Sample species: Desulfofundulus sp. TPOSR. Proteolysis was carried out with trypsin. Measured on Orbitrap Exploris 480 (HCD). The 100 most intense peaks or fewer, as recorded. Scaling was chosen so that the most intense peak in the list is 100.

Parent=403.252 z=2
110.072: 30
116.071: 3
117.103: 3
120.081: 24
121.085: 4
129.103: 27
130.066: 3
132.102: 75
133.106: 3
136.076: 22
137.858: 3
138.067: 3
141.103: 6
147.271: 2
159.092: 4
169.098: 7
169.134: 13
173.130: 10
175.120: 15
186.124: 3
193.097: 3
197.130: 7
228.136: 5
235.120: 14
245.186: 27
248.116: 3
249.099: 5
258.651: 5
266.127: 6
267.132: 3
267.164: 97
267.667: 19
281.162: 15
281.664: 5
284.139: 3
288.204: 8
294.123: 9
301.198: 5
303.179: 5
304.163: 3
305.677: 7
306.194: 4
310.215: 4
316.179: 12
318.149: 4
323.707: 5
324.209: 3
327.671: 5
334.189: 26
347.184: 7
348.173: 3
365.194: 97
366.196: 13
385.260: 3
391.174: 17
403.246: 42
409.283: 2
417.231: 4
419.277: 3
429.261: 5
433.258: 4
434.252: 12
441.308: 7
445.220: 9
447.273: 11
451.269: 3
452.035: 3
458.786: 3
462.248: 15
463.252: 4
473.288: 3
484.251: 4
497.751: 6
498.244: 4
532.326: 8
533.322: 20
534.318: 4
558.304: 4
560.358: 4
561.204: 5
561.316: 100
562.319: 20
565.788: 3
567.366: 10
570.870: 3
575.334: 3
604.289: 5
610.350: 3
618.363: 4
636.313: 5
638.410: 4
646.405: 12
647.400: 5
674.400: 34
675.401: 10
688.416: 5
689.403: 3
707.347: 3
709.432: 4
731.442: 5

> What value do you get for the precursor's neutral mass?
804.489 Da. Working: subtract the proton mass 1.00728 from the m/z, then multiply by 2.

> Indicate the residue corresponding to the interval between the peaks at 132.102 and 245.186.
The gap equals 113.084 and corresponds to leucine or isoleucine (L/I), which has a residue mass of 113.084.

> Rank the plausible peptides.
VQHPVLL
Confidence: 90%

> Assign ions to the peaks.
m/z 561.316: b5
m/z 365.194: b3
m/z 132.102: y1
m/z 674.400: b6
m/z 110.072: H immonium
m/z 245.186: y2
m/z 334.189: HPV internal
m/z 533.322: a5
m/z 562.319: b5 isotope
m/z 462.248: b4
m/z 281.162: b5++
m/z 235.120: HP internal
m/z 366.196: b3 isotope
m/z 169.134: PV-CO internal
m/z 434.252: a4
m/z 646.405: a6
m/z 447.273: HPVL internal
m/z 675.401: b6 isotope
m/z 445.220: b4-NH3
m/z 197.130: PV internal
m/z 441.308: y4
m/z 347.184: b3-H2O
m/z 266.127: QH internal
m/z 228.136: b2
m/z 281.664: b5++ isotope
m/z 310.215: PVL internal
m/z 463.252: b4 isotope
m/z 133.106: y1 isotope
m/z 689.403: y6-NH3
m/z 267.132: QH internal isotope

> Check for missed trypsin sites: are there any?
No, none.